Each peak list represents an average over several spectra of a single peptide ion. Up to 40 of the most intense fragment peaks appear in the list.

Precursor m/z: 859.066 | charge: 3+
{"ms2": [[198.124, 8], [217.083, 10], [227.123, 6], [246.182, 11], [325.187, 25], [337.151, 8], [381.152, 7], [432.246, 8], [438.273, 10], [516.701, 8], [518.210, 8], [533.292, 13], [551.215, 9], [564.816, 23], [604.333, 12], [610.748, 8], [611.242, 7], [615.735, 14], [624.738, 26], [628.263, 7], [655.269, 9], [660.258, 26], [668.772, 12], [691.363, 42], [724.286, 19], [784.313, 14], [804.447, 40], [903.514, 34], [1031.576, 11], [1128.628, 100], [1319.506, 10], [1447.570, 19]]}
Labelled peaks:
  246.182 y2+
  432.246 y4+
  533.292 y5+
  604.333 y6+
  691.363 y7+
  804.447 y8+
  903.514 y9+
  1031.576 y10+
  1128.628 y11+
  564.816 y11++
  381.152 b3+
  518.210 b4+
  655.269 b5+
  784.313 b6+
  516.701 b8++
  624.738 b10++
  1319.506 b11+
  660.258 b11++
  1447.570 b12+
  724.286 b12++
  551.215 b9-H2O++
  615.735 b10-H2O++
  217.083 internal SE
  325.187 internal PQV
  438.273 internal PQVI
First choice: NEHHHETM[Oxidation]SEAQPQVISATGEVK
Confidence in the match: confident
Other possibilities: -
Molecular formula: C106H167N33O40S | Theoretical neutral mass: 2574.1769 Da | Matched intensity: 90%

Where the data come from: The sample material stems from Escherichia coli. The data were collected using HCD fragmentation.